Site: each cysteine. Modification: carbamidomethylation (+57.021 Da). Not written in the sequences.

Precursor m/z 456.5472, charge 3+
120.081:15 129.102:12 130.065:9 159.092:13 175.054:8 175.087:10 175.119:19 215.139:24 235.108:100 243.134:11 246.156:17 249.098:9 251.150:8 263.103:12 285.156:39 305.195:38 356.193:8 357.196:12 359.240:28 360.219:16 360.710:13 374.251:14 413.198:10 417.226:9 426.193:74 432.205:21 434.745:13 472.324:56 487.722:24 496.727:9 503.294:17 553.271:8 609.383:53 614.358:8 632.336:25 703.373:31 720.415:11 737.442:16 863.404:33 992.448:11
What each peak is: {"374.251": "y3", "503.294": "y4", "632.336": "y5", "703.373": "y6", "863.404": "y7", "432.205": "y7(2+)", "992.448": "y8", "496.727": "y8(2+)", "553.271": "y9(2+)", "263.103": "b2", "129.102": "y1-H2O", "487.722": "y8-H2O(2+)", "235.108": "a2", "120.081": "F immonium"}
Proposed peptide: DFLECAEEARK
Posterior probability: 99%
Could also be: none found
Modified residues: only the fixed ones
Elemental formula: C57H90N16O21S
Monoisotopic mass: 1366.6187 Da
Mass error: +0.8 ppm

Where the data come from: The sample comes from Homo sapiens. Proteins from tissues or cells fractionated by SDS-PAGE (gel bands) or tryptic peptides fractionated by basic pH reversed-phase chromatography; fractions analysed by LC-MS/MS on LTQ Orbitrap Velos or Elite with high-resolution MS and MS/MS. Sample conditions: clinical group: histologically normal; time: adult; material: monocytes; extract: basic reversed-phase peptide fractionation; method: basic reversed-phase fractionation, LTQ Orbitrap Elite; fraction: 14. These are HCD spectra.